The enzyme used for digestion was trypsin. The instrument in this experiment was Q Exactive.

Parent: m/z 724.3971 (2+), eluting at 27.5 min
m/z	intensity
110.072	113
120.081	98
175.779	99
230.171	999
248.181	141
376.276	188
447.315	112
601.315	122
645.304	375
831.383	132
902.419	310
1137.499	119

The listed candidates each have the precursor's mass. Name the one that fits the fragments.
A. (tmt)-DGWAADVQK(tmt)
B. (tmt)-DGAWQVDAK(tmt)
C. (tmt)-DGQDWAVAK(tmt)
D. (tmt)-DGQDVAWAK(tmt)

Choose C, (tmt)-DGQDWAVAK(tmt). The number of matched b and y ions is 1 for A, 2 for B, 5 for C and 3 for D.

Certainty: 0.99
Fragment matches: 230.171: cleaved tag; 376.276: y1; 447.315: y2; 645.304: b4; 831.383: b5; 902.419: b6